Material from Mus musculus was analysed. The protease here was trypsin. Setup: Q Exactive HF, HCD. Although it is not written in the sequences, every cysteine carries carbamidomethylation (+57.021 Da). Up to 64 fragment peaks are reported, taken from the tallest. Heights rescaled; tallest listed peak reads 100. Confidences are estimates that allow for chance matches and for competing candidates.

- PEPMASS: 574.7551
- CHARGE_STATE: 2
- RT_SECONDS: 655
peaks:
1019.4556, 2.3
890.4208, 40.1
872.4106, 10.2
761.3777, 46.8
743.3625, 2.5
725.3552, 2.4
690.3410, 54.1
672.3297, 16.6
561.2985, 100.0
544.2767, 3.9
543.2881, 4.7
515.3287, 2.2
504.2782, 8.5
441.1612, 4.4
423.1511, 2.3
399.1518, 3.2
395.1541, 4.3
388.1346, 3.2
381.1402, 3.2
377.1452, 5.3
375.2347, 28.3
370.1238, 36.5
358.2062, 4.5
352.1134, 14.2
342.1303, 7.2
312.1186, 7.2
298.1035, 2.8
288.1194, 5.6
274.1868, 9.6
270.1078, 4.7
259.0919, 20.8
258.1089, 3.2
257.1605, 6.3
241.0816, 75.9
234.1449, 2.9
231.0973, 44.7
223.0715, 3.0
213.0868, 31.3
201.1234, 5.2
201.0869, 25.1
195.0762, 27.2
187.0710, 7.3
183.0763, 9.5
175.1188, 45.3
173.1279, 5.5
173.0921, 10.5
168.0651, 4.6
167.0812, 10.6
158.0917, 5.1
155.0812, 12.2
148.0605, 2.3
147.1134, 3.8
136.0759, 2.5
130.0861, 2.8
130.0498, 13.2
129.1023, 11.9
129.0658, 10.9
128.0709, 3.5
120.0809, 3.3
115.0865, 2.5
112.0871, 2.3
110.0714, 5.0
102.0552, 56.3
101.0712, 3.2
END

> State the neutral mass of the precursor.
Multiplying (m/z − 1.00728) by 2 gives a neutral mass of 1147.496 Da.

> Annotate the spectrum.
175.1188 -> y(1)+; 274.1868 -> y(2)+; 375.2347 -> y(3)+; 504.2782 -> y(4)+; 561.2985 -> y(5)+; 690.3410 -> y(6)+; 761.3777 -> y(7)+; 890.4208 -> y(8)+; 1019.4556 -> y(9)+; 259.0919 -> b(2)+; 388.1346 -> b(3)+; 158.0917 -> y(1)-NH3+; 257.1605 -> y(2)-NH3+; 358.2062 -> y(3)-NH3+; 543.2881 -> y(5)-H2O+; 544.2767 -> y(5)-NH3+; 672.3297 -> y(6)-H2O+; 743.3625 -> y(7)-H2O+; 872.4106 -> y(8)-H2O+; 241.0816 -> b(2)-H2O+; 370.1238 -> b(3)-H2O+; 441.1612 -> b(4)-H2O+; 102.0552 -> a(1)+; 231.0973 -> a(2)+; 173.0921 -> int. EA-CO; 173.1279 -> int. TV-CO; 183.0763 -> int. EA-H2O; 187.0710 -> int. EG; 201.0869 -> int. EA; 201.1234 -> int. TV; 258.1089 -> int. AEG; 270.1078 -> int. GET-H2O; 288.1194 -> int. GET; 112.0871 -> Imm-R-NH3

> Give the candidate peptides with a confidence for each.
  EEEAEGETVR (almost certain)